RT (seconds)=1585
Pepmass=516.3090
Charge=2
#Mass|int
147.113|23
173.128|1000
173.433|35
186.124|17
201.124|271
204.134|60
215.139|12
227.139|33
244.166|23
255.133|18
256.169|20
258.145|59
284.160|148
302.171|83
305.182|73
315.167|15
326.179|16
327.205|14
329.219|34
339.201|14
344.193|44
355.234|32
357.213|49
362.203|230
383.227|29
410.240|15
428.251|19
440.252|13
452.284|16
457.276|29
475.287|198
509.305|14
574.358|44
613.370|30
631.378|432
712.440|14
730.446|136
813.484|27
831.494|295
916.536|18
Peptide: SITVGVIGTGK, probability 99%
Modified residues: none | Formula: C45H82N12O15 | Calculated monoisotopic mass: 1030.6023 Da | Precursor mass error: +1.1 ppm | Cleavages seen: 9 of 10 | Neutral mass: 1030.603 Da | Order not shown by the fragments: S1-I2
Peak identities: 173.128 -> a2 | 631.378 -> y7 | 831.494 -> y9 | 201.124 -> b2 | 362.203 -> y4 | 475.287 -> y5 | 284.160 -> b3-H2O | 730.446 -> y8 | 302.171 -> b3 | 305.182 -> y3 | 204.134 -> y2 | 258.145 -> internal TVG | 357.213 -> y8-NH3^2 | 344.193 -> y4-H2O | 574.358 -> y6 | 613.370 -> y7-H2O | 383.227 -> b4-H2O | 457.276 -> y5-H2O | 813.484 -> y9-H2O | 147.113 -> y1 | 186.124 -> y2-H2O | 327.205 -> internal GVIG | 712.440 -> y8-H2O | 440.252 -> b5-H2O | 215.139 -> internal IT

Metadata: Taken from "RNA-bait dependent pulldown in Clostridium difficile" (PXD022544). The material is from Clostridioides difficile 630. The sample: strain: 630; material: cell lysate; extract: RNA-bait pull-down eluate (streptavidin beads). The proteins were cleaved with trypsin. The instrument in this experiment was Orbitrap Fusion; ions were fragmented by HCD.